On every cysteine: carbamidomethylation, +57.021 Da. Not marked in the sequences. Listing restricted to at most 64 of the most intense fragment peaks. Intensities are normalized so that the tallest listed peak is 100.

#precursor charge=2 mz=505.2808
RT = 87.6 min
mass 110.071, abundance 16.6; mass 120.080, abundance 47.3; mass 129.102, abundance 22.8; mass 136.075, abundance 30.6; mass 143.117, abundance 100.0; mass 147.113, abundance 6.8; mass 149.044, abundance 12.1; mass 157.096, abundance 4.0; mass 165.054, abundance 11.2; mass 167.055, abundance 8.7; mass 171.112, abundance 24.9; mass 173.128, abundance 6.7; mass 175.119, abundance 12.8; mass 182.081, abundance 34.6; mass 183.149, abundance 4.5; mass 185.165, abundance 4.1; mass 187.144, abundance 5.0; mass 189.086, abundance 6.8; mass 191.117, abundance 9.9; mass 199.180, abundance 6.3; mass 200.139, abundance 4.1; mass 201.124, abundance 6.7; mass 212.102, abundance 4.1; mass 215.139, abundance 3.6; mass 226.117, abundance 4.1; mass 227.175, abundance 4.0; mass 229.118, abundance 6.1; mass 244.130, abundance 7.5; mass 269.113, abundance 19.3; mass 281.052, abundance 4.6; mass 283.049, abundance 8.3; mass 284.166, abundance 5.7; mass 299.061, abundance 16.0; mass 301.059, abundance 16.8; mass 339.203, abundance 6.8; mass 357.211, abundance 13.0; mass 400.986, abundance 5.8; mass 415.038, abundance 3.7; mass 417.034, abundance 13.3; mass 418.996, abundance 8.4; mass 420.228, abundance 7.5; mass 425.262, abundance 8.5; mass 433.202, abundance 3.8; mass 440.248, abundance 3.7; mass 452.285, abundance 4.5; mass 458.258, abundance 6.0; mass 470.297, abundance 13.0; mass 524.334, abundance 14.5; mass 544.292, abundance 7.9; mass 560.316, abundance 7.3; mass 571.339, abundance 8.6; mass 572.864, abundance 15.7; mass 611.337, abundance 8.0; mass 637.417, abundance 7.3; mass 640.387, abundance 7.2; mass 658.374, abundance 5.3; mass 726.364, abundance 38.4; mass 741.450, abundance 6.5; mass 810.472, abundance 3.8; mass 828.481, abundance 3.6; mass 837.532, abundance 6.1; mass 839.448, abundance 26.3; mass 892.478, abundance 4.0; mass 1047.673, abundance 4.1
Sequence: GLIDKLTSY
Confidence: 98%
Mods: none
Formula: C46H76N10O15
Intensity explained: 44%
Cleavages seen: 5 of 8
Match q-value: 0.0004
Source protein: Trifunctional enzyme subunit alpha, mitochondrial (Hadha, G3GXQ3)
Location: 263-271
Protein's organism: Cricetulus griseus
Measured neutral mass: 1008.547 Da
Order not fixed by the main ion series: G1-L2, K5-T7
Fragment annotation: [(182.081, "y1"), (269.113, "y2"), (611.337, "y5"), (726.364, "y6"), (839.448, "y7"), (420.228, "y7^2"), (171.112, "b2"), (741.450, "b7"), (828.481, "b8"), (810.472, "b8-H2O"), (143.117, "a2"), (357.211, "internal IDK"), (458.258, "internal DKLT"), (470.297, "internal LIDK"), (136.075, "immonium Y")]

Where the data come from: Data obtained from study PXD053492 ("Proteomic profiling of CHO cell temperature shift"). In terms of species, the sample is from Cricetulus griseus. The sample: strain: CHO-K1 (monoclonal antibody producing); material: cells; medium: SFM-II; treatment: temperature shift to 31 °C. Digestion enzyme: trypsin. Instrument: Orbitrap Eclipse; fragmentation: HCD.